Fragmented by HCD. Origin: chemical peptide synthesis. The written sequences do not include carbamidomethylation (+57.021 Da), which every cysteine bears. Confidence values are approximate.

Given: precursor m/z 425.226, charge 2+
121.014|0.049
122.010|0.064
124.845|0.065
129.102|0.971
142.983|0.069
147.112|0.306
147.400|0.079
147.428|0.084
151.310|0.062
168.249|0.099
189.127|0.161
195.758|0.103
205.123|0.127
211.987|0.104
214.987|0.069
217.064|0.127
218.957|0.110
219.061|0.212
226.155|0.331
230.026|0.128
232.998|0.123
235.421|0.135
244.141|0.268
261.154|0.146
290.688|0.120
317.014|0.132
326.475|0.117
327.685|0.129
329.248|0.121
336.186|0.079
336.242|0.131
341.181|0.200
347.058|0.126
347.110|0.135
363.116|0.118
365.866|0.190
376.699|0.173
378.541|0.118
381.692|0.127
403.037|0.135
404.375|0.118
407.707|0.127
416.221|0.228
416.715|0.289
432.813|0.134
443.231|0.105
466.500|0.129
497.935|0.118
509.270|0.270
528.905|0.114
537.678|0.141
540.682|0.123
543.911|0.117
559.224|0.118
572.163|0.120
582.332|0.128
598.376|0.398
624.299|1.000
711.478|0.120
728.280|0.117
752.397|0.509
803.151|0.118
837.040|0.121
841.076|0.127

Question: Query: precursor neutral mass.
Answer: 848.437 Da. Working: subtract the proton mass 1.00728 from the m/z, then multiply by 2.

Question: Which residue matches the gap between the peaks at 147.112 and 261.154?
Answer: The difference is 114.042, which corresponds to asparagine (N), residue mass 114.043.

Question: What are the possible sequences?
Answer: PKDTFNK (confidence 95%)

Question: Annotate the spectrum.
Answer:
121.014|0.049 [none]
122.010|0.064 [none]
124.845|0.065 [none]
129.102|0.971 [y1-H2O]
142.983|0.069 [none]
147.112|0.306 [y1]
147.400|0.079 [none]
147.428|0.084 [none]
151.310|0.062 [none]
168.249|0.099 [none]
189.127|0.161 [none]
195.758|0.103 [none]
205.123|0.127 [none]
211.987|0.104 [none]
214.987|0.069 [none]
217.064|0.127 [none]
218.957|0.110 [none]
219.061|0.212 [none]
226.155|0.331 [b2]
230.026|0.128 [none]
232.998|0.123 [none]
235.421|0.135 [none]
244.141|0.268 [none]
261.154|0.146 [y2]
290.688|0.120 [none]
317.014|0.132 [none]
326.475|0.117 [none]
327.685|0.129 [none]
329.248|0.121 [none]
336.186|0.079 [none]
336.242|0.131 [none]
341.181|0.200 [b3]
347.058|0.126 [none]
347.110|0.135 [none]
363.116|0.118 [none]
365.866|0.190 [none]
376.699|0.173 [y6^2]
378.541|0.118 [none]
381.692|0.127 [none]
403.037|0.135 [none]
404.375|0.118 [none]
407.707|0.127 [none]
416.221|0.228 [p-H2O^2]
416.715|0.289 [p-NH3^2]
432.813|0.134 [none]
443.231|0.105 [none]
466.500|0.129 [none]
497.935|0.118 [none]
509.270|0.270 [y4]
528.905|0.114 [none]
537.678|0.141 [none]
540.682|0.123 [none]
543.911|0.117 [none]
559.224|0.118 [none]
572.163|0.120 [none]
582.332|0.128 [none]
598.376|0.398 [none]
624.299|1.000 [y5]
711.478|0.120 [none]
728.280|0.117 [none]
752.397|0.509 [y6]
803.151|0.118 [none]
837.040|0.121 [none]
841.076|0.127 [none]

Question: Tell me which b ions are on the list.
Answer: b2 and b3.

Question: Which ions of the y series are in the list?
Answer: y1, y2, y4, y5 and y6.

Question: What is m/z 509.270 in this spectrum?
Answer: What appears at m/z 509.270 is y4, namely the last 4 residues (TFNK), charge 1+.

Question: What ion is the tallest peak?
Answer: That peak, m/z 624.299, is y5: the last 5 residues (DTFNK), charge 1+.